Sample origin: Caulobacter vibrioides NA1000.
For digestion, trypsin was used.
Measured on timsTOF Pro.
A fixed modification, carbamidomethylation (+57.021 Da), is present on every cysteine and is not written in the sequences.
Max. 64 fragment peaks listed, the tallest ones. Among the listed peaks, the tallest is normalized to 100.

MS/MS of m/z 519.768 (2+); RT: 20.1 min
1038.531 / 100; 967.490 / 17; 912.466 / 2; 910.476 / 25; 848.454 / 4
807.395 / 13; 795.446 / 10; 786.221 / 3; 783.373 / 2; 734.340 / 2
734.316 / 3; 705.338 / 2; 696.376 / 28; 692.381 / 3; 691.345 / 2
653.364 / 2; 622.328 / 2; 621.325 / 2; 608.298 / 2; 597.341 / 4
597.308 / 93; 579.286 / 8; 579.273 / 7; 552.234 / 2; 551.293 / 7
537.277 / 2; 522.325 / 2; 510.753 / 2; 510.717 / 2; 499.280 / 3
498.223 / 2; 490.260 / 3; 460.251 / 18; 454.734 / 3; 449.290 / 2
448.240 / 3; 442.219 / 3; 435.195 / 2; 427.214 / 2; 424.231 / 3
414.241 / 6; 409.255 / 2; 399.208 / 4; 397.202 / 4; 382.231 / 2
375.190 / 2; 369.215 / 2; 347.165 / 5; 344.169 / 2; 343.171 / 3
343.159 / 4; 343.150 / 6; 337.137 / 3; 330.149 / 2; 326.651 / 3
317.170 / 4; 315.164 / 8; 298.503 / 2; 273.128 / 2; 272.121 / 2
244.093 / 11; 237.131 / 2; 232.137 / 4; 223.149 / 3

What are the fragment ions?
232.14 is y2, 244.09 is b3, 272.12 is internal GDV, 315.16 is a4, 343.16 is b4, 347.17 is y3, 460.25 is y4, 551.29 is a6, 579.29 is b6, 597.31 is y5, 692.38 is b7, 696.38 is y6, 795.45 is y7, 807.40 is b8, 910.48 is y8, 967.49 is y9, 1038.53 is precursor

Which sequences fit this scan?
AGDVVHLDGR
Confidence in the match: very strong, 99%
Close rivals: none close

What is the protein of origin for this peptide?
tRNA-specific 2-thiouridylase MnmA (mnmA, P58074), residues 230 to 239.

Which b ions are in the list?
b3, b4, b6, b7 and b8.

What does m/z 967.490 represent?
The peak at m/z 967.490 comes from y9, that is, the last 9 residues (GDVVHLDGR), charge 1+.

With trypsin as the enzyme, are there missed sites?
Count: 0.